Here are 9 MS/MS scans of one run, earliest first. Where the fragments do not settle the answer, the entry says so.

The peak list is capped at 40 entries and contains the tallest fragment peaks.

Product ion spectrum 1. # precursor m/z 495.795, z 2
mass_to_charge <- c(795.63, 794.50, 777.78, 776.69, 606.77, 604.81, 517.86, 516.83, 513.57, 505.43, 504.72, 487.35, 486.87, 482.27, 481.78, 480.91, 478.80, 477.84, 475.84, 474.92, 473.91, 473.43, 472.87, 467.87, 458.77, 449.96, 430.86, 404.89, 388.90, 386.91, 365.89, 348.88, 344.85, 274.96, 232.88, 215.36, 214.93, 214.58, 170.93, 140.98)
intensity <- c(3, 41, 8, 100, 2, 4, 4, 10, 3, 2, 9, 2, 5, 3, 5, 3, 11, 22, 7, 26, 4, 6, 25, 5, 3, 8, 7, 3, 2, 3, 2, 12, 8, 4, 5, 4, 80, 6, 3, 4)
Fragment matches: none made
Best hit: not identified

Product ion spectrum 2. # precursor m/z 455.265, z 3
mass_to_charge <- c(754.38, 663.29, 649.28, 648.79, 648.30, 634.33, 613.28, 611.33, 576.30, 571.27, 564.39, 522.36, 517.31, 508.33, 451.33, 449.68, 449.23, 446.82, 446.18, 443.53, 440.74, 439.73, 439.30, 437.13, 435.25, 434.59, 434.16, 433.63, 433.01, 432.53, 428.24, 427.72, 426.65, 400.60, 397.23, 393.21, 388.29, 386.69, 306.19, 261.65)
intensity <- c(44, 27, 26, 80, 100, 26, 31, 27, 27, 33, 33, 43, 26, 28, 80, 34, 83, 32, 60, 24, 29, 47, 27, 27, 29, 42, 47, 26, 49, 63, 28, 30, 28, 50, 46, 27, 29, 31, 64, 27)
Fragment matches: none made
Best hit: none found

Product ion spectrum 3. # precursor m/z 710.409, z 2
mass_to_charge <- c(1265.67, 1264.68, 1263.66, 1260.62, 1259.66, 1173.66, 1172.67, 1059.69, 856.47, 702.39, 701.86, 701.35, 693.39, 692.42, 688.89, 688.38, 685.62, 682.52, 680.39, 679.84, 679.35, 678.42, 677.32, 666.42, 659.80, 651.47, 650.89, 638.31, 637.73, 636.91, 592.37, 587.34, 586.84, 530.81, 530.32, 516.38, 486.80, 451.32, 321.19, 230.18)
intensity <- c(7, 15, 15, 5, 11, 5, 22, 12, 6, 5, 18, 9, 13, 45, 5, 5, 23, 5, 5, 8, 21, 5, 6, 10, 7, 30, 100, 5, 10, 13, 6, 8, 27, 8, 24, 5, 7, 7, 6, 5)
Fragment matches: none made
Best hit: unassigned

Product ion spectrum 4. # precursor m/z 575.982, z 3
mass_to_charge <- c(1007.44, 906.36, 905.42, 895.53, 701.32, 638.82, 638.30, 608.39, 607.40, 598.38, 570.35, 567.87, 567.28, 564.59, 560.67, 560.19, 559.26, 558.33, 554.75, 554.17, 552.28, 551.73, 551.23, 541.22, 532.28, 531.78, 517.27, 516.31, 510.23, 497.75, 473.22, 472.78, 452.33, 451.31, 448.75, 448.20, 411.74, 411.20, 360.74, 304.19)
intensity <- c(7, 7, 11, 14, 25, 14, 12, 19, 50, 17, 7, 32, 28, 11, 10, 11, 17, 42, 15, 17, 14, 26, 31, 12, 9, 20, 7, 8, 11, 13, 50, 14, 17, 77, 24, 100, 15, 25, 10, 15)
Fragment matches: none made
Best hit: unidentified

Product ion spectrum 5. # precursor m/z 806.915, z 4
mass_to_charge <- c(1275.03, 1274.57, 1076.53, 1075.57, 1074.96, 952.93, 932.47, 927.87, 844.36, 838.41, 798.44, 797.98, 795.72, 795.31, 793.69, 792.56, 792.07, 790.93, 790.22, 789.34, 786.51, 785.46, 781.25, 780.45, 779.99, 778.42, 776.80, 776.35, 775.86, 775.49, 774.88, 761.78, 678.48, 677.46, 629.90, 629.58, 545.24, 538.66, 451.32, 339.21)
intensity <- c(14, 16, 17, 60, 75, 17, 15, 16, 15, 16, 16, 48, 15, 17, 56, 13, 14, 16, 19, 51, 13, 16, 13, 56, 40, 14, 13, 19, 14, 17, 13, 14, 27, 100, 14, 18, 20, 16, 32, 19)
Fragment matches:
y1+ +K(tmtpro) 451.32
y3+ +PE 677.46
y3++ 339.21
y4+ +T 778.42
y11++ 927.87
b5+ 838.41
b11++ 952.93
b13++ +DE 1074.96
b17++ 1274.57
y3+ isotope 678.48
Best hit: (tmtpro)-SDSEDIC(cam)LFTK(tmtpro)DEPNSTPEK(tmtpro), good
Formula: C120[13C]21H225N27[15N]6O49S
Bonds covered: 7 of 19
Residues the ladder does not order: S1-D5, I6-F9, T10-K11, D12-E13, P14-S16, P18-E19

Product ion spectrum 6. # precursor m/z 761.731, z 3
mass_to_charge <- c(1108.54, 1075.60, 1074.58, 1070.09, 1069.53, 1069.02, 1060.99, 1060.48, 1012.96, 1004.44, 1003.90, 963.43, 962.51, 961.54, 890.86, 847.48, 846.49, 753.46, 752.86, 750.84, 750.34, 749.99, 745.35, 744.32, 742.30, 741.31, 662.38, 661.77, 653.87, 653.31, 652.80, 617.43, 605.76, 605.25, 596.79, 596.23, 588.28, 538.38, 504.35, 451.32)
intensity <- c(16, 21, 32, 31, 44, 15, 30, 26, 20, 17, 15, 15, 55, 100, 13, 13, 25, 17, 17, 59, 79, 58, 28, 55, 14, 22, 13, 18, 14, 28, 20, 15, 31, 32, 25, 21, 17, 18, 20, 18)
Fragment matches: none made
Best hit: no reliable match

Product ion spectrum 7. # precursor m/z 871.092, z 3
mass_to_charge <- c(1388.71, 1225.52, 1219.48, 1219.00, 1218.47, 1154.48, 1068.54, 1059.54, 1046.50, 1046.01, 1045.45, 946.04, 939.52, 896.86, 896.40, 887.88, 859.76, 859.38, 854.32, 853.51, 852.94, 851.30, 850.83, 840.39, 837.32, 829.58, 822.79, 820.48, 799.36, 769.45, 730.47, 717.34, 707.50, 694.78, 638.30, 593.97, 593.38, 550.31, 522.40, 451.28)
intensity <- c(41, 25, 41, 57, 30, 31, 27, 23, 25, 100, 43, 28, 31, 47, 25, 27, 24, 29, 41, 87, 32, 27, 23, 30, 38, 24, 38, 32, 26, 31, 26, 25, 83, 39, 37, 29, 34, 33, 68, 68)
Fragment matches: none made
Best hit: none found

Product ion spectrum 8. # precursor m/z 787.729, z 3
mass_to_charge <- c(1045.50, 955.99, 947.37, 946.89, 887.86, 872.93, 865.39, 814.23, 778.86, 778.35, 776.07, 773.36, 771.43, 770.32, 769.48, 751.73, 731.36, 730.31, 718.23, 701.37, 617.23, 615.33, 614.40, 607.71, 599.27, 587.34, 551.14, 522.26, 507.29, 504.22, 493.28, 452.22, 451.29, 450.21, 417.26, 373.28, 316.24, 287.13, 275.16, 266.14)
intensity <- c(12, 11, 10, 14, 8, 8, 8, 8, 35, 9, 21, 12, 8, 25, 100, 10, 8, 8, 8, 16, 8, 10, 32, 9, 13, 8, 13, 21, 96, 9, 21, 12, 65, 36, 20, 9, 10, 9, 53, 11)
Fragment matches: none made
Best hit: unassigned

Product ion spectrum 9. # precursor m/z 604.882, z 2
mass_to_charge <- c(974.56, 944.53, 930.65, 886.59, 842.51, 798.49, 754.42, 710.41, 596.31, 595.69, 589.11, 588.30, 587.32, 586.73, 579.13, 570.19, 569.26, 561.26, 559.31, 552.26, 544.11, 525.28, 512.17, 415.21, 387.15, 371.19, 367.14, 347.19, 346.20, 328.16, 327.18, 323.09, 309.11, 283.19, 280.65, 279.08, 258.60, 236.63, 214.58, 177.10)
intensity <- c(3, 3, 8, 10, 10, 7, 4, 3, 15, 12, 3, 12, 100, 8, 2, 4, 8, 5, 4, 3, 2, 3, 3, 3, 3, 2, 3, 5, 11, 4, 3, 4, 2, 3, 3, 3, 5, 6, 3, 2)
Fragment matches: none made
Best hit: no reliable match

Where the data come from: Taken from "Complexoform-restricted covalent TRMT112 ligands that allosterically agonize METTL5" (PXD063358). organism=Homo sapiens. Ramos cells treated with competitors (50 µM, 3 h) then alkyne probes (10 µM, 1 h); lysate click-conjugated to biotin-azide, streptavidin-enriched, on-bead trypsin digest, TMT labelled, fractionated; C18 nanoLC, Orbitrap MS3-based TMT quantification. The sample: strain: Ramos; material: cells; extract: streptavidin enrichment of probe-labelled proteins (protein-directed ABPP); method: TMT multiplex, MS3, Orbitrap; multiplexed conditions: DMSO or competitors FWG-1A, FWG-1B, FWG-2A, FWG-2B (50 µM, 3 h) followed by alkyne probes FWG-3A, FWG-3B, FWG-4A, FWG-4B (10 µM, 1 h); fraction: 05. The peptides result from digestion with trypsin. The spectra were recorded with CID fragmentation. Low-resolution MS/MS; allow 0.5 m/z on fragment masses.